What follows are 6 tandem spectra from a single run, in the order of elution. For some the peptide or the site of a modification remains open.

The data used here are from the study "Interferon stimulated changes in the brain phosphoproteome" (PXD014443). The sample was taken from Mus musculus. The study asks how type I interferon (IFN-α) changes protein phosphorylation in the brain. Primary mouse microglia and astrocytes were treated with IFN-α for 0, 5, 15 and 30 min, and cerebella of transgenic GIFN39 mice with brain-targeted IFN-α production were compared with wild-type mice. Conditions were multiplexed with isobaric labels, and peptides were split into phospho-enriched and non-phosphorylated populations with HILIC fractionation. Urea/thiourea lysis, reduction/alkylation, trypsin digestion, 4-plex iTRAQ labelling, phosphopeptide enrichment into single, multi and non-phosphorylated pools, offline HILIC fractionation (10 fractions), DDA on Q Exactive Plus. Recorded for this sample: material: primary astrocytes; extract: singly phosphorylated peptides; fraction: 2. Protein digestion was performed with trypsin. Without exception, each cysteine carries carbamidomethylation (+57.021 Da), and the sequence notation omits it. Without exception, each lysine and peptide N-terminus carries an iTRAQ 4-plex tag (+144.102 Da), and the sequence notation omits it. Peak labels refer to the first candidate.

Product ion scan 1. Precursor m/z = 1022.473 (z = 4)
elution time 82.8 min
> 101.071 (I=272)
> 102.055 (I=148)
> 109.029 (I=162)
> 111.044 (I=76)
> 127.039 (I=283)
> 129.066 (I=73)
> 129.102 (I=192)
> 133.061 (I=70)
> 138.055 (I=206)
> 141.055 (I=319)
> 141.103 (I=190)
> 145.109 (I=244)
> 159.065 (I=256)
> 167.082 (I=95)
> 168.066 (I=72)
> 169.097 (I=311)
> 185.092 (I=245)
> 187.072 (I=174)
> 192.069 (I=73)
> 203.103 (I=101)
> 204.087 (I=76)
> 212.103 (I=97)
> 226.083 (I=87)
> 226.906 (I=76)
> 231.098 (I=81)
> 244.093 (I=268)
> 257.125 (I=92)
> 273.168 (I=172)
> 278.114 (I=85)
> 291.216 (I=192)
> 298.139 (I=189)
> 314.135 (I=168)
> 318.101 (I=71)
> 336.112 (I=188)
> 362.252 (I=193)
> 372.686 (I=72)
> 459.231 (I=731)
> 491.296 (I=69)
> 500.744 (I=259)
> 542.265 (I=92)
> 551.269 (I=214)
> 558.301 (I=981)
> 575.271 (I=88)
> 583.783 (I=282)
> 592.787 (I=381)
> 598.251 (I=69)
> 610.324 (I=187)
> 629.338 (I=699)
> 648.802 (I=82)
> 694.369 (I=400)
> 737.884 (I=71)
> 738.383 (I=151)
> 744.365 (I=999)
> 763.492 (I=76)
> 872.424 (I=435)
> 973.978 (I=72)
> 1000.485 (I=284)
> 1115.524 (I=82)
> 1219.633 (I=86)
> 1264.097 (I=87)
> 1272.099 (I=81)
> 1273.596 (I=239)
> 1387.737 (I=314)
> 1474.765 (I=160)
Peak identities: 291.216 -> y(1) +K, 362.252 -> y(2) +A, 491.296 -> y(3) +E, 763.492 -> y(4) +K, 273.168 -> b(1) +Q, 459.231 -> b(3) +AD, 558.301 -> b(4) +V, 629.338 -> b(5) +A, 744.365 -> b(6) +D, 872.424 -> b(7) +Q, 1000.485 -> b(8) +Q, 1219.633 -> y(8)-H3PO4, 610.324 -> y(8)-H3PO4^2+, 1387.737 -> y(10)-H3PO4, 694.369 -> y(10)-H3PO4^2+, 1474.765 -> y(11)-H3PO4, 737.884 -> y(11)-H3PO4^2+, 973.978 -> y(15)-H3PO4^2+, 141.103 -> internal PA-CO, 167.082 -> internal SP-H2O, 169.097 -> internal PA, 185.092 -> internal SP, 187.072 -> internal AD, 203.103 -> internal TT, 231.098 -> internal TE, 244.093 -> internal DQ, 257.125 -> internal QQ, 298.139 -> internal PAE, 598.251 -> internal PAENGE, 101.071 -> imm Q, 102.055 -> imm E, 145.109 -> intact tag, 738.383 -> y(11)-H3PO4^2+ M+1
Peptide call: QADVADQQTTELPAENGETENQSPAS(+79.97)EEEKEAK with an M+1 precursor
ID confidence: very likely

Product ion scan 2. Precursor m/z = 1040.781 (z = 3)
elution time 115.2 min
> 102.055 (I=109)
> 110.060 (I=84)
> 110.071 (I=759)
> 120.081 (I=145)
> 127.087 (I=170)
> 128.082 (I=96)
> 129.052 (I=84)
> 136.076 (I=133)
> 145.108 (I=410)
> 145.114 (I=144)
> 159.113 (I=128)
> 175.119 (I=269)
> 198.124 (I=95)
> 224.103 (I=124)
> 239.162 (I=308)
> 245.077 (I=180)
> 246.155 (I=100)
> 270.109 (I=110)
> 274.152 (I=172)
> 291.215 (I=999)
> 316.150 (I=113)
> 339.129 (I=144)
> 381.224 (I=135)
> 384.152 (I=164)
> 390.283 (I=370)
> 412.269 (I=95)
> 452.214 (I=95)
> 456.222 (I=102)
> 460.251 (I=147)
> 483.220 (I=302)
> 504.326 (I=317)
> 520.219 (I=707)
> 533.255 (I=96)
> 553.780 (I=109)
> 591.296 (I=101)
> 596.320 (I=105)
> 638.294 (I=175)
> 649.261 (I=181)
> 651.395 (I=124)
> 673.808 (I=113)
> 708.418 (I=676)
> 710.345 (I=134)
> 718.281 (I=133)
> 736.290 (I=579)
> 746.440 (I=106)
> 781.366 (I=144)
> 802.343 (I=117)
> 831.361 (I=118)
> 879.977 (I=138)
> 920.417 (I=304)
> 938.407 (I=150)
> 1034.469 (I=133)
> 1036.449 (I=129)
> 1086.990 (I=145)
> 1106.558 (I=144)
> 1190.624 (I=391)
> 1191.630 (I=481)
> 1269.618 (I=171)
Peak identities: 291.215 -> y(1) +K, 381.224 -> y(5)^2+, 1106.558 -> y(8) +SEE, 553.780 -> y(8)^2+, 1269.618 -> y(9) +Y, 781.366 -> y(11)^2+ +EY, 274.152 -> b(1) +E, 520.219 -> b(3) +MD, 649.261 -> b(4) +E, 736.290 -> b(5) +S, 920.417 -> b(7) +LA, 1034.469 -> b(8) +N, 1086.990 -> y(17)-H3PO4^2+, 718.281 -> b(5)-H2O, 831.361 -> b(6)-H2O, 246.155 -> a(1), 102.055 -> imm E, 136.076 -> imm Y, 145.108 -> intact tag
Peptide call: EMDESLANLS(+79.97)EDEYYSEEERNAK with an M+1 precursor
ID confidence: near certain

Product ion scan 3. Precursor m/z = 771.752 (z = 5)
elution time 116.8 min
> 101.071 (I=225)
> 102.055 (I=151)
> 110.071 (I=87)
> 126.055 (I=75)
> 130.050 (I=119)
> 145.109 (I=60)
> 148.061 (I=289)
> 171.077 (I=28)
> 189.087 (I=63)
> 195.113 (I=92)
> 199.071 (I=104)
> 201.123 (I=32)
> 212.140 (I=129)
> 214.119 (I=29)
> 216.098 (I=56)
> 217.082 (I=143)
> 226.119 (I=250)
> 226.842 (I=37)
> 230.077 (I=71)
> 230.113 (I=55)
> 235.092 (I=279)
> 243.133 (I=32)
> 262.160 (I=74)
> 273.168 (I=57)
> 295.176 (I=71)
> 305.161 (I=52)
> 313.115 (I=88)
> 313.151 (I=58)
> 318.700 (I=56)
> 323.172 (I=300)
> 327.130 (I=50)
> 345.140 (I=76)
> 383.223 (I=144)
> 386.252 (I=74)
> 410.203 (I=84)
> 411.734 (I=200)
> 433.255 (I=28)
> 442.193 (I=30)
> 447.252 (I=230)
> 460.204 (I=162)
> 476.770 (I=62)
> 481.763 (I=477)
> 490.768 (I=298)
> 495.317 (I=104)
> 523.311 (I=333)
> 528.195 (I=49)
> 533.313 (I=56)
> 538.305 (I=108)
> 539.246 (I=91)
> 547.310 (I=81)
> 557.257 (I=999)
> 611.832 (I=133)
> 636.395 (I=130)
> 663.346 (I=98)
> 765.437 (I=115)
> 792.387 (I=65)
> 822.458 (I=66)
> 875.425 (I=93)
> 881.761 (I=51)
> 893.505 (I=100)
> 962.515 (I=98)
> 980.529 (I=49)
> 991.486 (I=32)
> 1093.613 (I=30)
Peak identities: 148.061 -> y(1) +E, 235.092 -> y(2) +S, 460.204 -> y(4) +PQ, 557.257 -> y(5) +P, 273.168 -> b(1) +Q, 386.252 -> b(2) +L, 523.311 -> b(3) +H, 262.160 -> b(3)^2+, 636.395 -> b(4) +I, 318.700 -> b(4)^2+, 765.437 -> b(5) +E, 383.223 -> b(5)^2+, 822.458 -> b(6) +G, 411.734 -> b(6)^2+, 893.505 -> b(7) +A, 447.252 -> b(7)^2+, 980.529 -> b(8) +S, 490.768 -> b(8)^2+, 1093.613 -> b(9) +L, 547.310 -> b(9)^2+, 611.832 -> b(10)^2+ +E, 130.050 -> y(1)-H2O, 217.082 -> y(2)-H2O, 345.140 -> y(3)-H2O, 442.193 -> y(4)-H2O, 539.246 -> y(5)-H2O, 962.515 -> b(8)-H2O, 481.763 -> b(8)-H2O^2+, 538.305 -> b(9)-H2O^2+, 875.425 -> b(15)-H3PO4^2+, 495.317 -> a(3), 171.077 -> internal TS-H2O, 189.087 -> internal TS, 195.113 -> internal PP, 201.123 -> internal SL, 214.119 -> internal VN, 216.098 -> internal QS, 226.119 -> internal QP, 230.077 -> internal ND, 230.113 -> internal TQ, 243.133 -> internal IE, 313.151 -> internal PQS, 323.172 -> internal QPP, 410.203 -> internal PPQS, 101.071 -> imm Q, 102.055 -> imm E, 110.071 -> imm H, 145.109 -> intact tag
Peptide call: QLHIEGASLELS(+79.97)DDDTESKTSDVNDTQPPQSE with an M+1 precursor
ID confidence: toss-up
Other possibilities: QLHIEGASLELS(+79.97)DDDTESKTSDVN(+0.98)DTQPPQSE (long shot); QLHIEGASLELSDDDTESKTS(+79.97)DVNDTQPPQSE with an M+1 precursor (long shot); QLHIEGASLELSDDDTES(+79.97)KTSDVNDTQPPQSE with an M+1 precursor (long shot)

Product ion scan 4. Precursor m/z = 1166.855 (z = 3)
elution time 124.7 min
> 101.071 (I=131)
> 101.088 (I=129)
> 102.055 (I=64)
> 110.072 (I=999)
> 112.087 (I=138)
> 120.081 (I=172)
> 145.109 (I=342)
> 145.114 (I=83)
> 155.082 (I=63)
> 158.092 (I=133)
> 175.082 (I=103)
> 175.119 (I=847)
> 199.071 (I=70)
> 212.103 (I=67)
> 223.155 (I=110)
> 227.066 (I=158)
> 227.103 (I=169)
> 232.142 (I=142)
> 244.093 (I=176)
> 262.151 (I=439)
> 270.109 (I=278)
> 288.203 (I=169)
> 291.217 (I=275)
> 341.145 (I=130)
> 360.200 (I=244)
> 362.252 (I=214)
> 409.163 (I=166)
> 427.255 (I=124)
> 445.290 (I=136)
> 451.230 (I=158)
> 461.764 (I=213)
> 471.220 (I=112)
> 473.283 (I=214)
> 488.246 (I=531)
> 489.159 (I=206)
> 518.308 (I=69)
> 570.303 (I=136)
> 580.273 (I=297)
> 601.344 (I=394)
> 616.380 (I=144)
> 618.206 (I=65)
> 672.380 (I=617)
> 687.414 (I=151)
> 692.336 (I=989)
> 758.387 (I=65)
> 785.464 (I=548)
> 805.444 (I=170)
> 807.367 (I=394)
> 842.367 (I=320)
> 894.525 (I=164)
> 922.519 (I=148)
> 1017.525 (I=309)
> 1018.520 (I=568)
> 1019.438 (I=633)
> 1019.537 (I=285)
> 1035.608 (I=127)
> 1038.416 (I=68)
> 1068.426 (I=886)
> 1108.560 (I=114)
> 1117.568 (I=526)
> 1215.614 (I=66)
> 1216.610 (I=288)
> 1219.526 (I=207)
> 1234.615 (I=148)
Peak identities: 175.119 -> y(1) +R, 262.151 -> y(2) +S, 488.246 -> y(4) +PE, 692.336 -> y(6) +GF, 807.367 -> y(7) +D, 1019.438 -> y(9) +PD, 1219.526 -> y(11) +AE, 232.142 -> b(1) +S, 360.200 -> b(2) +Q, 473.283 -> b(3) +L, 601.344 -> b(4) +Q, 672.380 -> b(5) +A, 785.464 -> b(6) +L, 922.519 -> b(7) +H, 461.764 -> b(7)^2+, 1035.608 -> b(8) +I, 518.308 -> b(8)^2+, 158.092 -> y(1)-NH3, 471.220 -> y(4)-NH3, 445.290 -> a(3), 894.525 -> a(7), 155.082 -> internal GP, 212.103 -> internal GPG, 227.103 -> internal EP, 244.093 -> internal GDA, 270.109 -> internal PGD, 341.145 -> internal PGDA, 101.071 -> imm Q, 102.055 -> imm E, 110.072 -> imm H, 112.087 -> imm R-NH3, 120.081 -> imm F, 145.109 -> intact tag
Peptide call: SQLQALHIGM(+15.99)DS(+79.97)SSIGSGPGDAEPDDGFPESR with an M+1 precursor
ID confidence: long shot
Other possibilities: SQLQALHIGM(+15.99)DSS(+79.97)SIGSGPGDAEPDDGFPESR with an M+1 precursor (long shot); SQLQALHIGM(+15.99)DSSS(+79.97)IGSGPGDAEPDDGFPESR with an M+1 precursor (long shot); SQLQALHIGM(+15.99)DSSSIGS(+79.97)GPGDAEPDDGFPESR with an M+1 precursor (long shot)
These differ only in where the modification sits.

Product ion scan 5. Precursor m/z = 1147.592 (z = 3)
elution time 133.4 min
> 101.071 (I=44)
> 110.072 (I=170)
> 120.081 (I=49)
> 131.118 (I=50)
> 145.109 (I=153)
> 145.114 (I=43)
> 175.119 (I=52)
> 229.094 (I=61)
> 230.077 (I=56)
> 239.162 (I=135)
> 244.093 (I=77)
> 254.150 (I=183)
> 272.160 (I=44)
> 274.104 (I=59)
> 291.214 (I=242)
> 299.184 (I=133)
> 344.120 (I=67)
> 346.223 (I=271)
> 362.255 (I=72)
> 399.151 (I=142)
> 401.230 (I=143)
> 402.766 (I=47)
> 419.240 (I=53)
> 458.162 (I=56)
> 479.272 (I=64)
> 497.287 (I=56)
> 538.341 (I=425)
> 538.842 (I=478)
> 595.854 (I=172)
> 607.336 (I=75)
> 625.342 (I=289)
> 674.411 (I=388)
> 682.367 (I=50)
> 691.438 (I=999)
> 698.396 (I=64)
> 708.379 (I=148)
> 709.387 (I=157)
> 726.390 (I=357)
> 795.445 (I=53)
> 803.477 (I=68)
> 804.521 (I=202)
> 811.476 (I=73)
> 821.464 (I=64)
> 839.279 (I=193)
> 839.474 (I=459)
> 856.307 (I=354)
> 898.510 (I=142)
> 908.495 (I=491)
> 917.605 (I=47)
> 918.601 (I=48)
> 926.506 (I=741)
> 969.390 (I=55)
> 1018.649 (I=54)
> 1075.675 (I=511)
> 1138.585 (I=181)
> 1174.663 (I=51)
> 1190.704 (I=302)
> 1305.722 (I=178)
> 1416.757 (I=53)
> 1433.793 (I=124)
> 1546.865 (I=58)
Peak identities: 291.214 -> y(1) +K, 691.438 -> y(4) +PFR, 346.223 -> y(4)^2+, 804.521 -> y(5) +I, 402.766 -> y(5)^2+, 917.605 -> y(6) +I, 1018.649 -> y(7) +T, 1075.675 -> y(8) +G, 538.341 -> y(8)^2+, 1190.704 -> y(9) +N(+0.98), 595.854 -> y(9)^2+, 1305.722 -> y(10) +D, 1433.793 -> y(11) +Q, 1546.865 -> y(12) +I, 299.184 -> b(2) +PG, 497.287 -> b(4) +PT, 625.342 -> b(5) +Q, 726.390 -> b(6) +T, 839.474 -> b(7) +L, 926.506 -> b(8) +S, 674.411 -> y(4)-NH3, 1416.757 -> y(11)-NH3, 479.272 -> b(4)-H2O, 607.336 -> b(5)-H2O, 708.379 -> b(6)-H2O, 821.464 -> b(7)-H2O, 908.495 -> b(8)-H2O, 698.396 -> a(6), 811.476 -> a(7), 898.510 -> a(8), 229.094 -> internal NN, 230.077 -> internal ND, 244.093 -> internal EN, 254.150 -> internal GTI-H2O, 272.160 -> internal GTI, 274.104 -> internal N(+0.98)GT, 344.120 -> internal NND, 401.230 -> internal PFR, 458.162 -> internal NNND, 101.071 -> imm Q, 120.081 -> imm F, 145.109 -> intact tag, 538.842 -> y(8)^2+ M+1, 709.387 -> b(6)-H2O M+1, 918.601 -> y(6) M+1
Peptide call: PGPTQTLSPNGENNNDIIQDN(+0.98)GTIIPFRK with an M+1 precursor
ID confidence: very likely

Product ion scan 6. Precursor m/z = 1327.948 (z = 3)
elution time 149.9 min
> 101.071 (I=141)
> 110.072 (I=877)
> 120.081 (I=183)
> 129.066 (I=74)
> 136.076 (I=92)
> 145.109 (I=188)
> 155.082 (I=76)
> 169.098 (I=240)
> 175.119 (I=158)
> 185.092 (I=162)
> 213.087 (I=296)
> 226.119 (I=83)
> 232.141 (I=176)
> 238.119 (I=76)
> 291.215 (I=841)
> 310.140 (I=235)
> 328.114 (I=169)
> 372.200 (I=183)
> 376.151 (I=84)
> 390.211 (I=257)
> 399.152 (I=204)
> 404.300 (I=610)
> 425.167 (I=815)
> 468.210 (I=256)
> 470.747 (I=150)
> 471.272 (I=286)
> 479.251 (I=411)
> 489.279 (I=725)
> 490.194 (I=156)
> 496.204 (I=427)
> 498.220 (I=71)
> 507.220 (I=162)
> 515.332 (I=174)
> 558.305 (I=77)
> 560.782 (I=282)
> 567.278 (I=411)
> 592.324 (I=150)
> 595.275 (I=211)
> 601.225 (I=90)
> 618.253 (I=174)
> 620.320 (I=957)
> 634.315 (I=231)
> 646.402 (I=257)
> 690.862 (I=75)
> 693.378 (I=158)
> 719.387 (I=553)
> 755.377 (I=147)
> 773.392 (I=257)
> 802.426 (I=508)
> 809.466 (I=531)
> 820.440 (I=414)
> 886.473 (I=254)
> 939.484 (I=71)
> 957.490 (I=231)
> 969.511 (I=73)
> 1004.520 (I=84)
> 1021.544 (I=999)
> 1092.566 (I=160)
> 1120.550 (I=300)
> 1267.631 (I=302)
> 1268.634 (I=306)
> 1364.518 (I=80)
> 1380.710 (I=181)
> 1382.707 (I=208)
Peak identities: 291.215 -> y(1) +K, 404.300 -> y(2) +L, 646.402 -> y(4) +NQ, 809.466 -> y(5) +Y, 1021.544 -> y(7) +PD, 390.211 -> b(3) +GTS, 489.279 -> b(4) +V, 620.320 -> b(5) +M, 719.387 -> b(6) +V, 820.440 -> b(7) +T, 957.490 -> b(8) +H, 479.251 -> b(8)^2+, 1120.550 -> b(9) +Y, 560.782 -> b(9)^2+, 1267.631 -> b(10) +F, 634.315 -> b(10)^2+, 1380.710 -> b(11) +L, 690.862 -> b(11)^2+, 515.332 -> y(3)-NH3, 1004.520 -> y(7)-NH3, 372.200 -> b(3)-H2O, 471.272 -> b(4)-H2O, 802.426 -> b(7)-H2O, 939.484 -> b(8)-H2O, 592.324 -> a(5), 1092.566 -> a(9), 185.092 -> internal PD-CO, 213.087 -> internal PD, 310.140 -> internal PPD, 328.114 -> internal PDD, 376.151 -> internal PDY, 399.152 -> internal PDDA, 425.167 -> internal PPDD, 490.194 -> internal PDYN, 496.204 -> internal PPDDA, 498.220 -> internal PDDAV, 595.275 -> internal PPDDAV, 618.253 -> internal PDYNQ, 101.071 -> imm Q, 110.072 -> imm H, 120.081 -> imm F, 136.076 -> imm Y, 145.109 -> intact tag, 1268.634 -> b(10) M+1
Peptide call: GTSVMVTHYFLPPDDAVQSDDDS(+79.97)GTVPDYNQLK with an M+2 precursor
ID confidence: toss-up
Other possibilities: GTSVMVTHYFLPPDDAVQS(+79.97)DDDSGTVPDYNQLK with an M+2 precursor (long shot); GTSVMVTHYFLPPDDAVQSDDDSGT(+79.97)VPDYNQLK with an M+2 precursor (long shot)
These differ only in where the modification sits.